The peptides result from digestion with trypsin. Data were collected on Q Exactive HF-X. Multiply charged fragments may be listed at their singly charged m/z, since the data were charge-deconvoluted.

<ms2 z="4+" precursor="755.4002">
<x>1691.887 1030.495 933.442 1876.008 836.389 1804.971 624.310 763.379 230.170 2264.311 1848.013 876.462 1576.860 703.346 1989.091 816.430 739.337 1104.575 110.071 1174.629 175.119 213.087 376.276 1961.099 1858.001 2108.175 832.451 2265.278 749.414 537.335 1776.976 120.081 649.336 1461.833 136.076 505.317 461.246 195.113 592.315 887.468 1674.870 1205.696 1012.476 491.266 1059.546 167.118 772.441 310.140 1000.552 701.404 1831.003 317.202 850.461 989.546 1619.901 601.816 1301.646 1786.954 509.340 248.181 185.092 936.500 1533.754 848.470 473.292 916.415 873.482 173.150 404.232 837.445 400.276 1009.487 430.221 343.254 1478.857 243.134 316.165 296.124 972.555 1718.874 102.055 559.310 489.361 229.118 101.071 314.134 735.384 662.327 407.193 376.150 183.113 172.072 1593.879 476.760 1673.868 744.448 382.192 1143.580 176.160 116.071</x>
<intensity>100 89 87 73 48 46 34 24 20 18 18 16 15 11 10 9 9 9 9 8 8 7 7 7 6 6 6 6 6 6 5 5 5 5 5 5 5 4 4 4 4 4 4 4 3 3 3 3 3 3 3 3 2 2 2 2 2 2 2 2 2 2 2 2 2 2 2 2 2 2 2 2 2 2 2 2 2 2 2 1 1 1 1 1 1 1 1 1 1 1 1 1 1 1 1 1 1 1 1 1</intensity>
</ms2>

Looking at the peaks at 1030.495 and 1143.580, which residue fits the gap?
gap=113.085; residue=leucine or isoleucine (L/I); residue mass=113.084

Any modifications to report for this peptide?
Yes, the peptide bears a TMT 6/10/11-plex tag on the N-terminus and a TMT 6/10/11-plex tag on K10.

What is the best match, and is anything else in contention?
{"[+229.1629]-SSSTGNLLDK[+229.1629]DDLAIPPPDYGAASR": "firm"}

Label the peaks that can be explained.
y1	175.12
y5	461.25
y6	624.31
y7	739.34
y8	836.39
y9	933.44
y10	1030.50
y11	1143.58
b1	317.20
b2	404.23
b3	491.27
b4	592.32
b5	649.34
b6	763.38
b7	876.46
b8	989.55
b9	1104.58
b10	1461.83
b11	1576.86
b12	1691.89
b13	1804.97
b14	1876.01
b15	1989.09
y3-NH3	316.17
y9-NH3	916.42
y10-H2O	1012.48
b12-H2O	1673.87
b12-NH3	1674.87
b12-H2O(2+)	837.45
b13-H2O	1786.95
b14-H2O	1858.00
a6	735.38
a7	848.47
a13	1776.98
a14	1848.01
a15	1961.10
PP-CO internal	167.12
GN internal	172.07
PD-CO internal	185.09
PP internal	195.11
PD internal	213.09
LD internal	229.12
PPD internal	310.14
PDY internal	376.15
PPPD internal	407.19
DK[+229.1629] internal	473.29
LDK[+229.1629]D internal	701.40
DK[+229.1629]DD internal	703.35
immonium Y	136.08
whole tag	230.17

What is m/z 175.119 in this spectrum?
The peak at m/z 175.119 belongs to y1, i.e. the last residue (R), charge 1+.

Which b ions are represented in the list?
b1, b2, b3, b4, b5, b6, b7, b8, b9, b10, b11, b12, b13, b14 and b15.